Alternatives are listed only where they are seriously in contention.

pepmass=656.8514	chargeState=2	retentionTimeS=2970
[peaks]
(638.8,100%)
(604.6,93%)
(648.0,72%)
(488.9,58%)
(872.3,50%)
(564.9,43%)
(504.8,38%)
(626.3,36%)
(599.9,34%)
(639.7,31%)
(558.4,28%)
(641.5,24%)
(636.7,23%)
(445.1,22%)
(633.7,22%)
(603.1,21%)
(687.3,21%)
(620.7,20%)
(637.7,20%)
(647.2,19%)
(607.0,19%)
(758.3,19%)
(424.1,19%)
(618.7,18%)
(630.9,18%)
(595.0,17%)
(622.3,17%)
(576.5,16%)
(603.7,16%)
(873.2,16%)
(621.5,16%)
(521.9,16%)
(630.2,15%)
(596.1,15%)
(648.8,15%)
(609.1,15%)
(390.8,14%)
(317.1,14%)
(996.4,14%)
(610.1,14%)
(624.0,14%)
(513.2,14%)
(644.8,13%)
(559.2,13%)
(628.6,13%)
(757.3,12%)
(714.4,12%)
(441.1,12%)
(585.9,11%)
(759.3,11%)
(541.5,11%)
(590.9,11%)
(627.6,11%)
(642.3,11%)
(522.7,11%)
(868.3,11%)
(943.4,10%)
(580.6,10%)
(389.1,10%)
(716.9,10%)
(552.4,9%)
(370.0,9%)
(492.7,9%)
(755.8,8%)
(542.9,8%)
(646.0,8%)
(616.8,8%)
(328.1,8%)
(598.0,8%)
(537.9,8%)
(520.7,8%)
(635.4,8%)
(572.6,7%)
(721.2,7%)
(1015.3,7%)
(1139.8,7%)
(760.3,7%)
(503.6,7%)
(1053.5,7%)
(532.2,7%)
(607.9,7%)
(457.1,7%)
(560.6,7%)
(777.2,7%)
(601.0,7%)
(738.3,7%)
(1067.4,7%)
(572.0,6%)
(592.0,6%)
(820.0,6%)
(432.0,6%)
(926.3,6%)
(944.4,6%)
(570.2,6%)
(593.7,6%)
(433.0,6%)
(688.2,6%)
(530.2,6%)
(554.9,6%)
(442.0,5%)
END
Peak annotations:
317.1,y3 +AAR
445.1,y4 +Q
558.4,y5 +L
687.3,y6 +E
758.3,y7 +A
872.3,y8 +N
943.4,y9 +A
564.9,y11(2+) +NA
441.1,b5
626.3,b7 +NA
868.3,b9 +EL
996.4,b10 +Q
1067.4,b11 +A
424.1,b5-NH3
738.3,b8-NH3
648.0,precursor-H2O(2+)
688.2,y6 iso1
759.3,y7 iso1
873.2,y8 iso1
944.4,y9 iso1
Peptide: ALNAANAELQAAR
How sure: 0.99
Other candidates: none
Modifications: none
Chemical formula: C54H93N19O19
Calculated monoisotopic mass: 1311.6895 Da
Mass error: -1.0 ppm
Bonds covered: 9 of 12
Observed mass: 1311.688 Da
Order not shown by the fragments: A1-L2, N3-A4, A12-R13

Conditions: The sample under study is from Pieris rapae rapae. Sample details: health: wild-caught adult male. Digestion protease: trypsin. Data were collected with CID fragmentation on Orbitrap Fusion Lumos. Fragment m/z values are accurate only to about 0.5.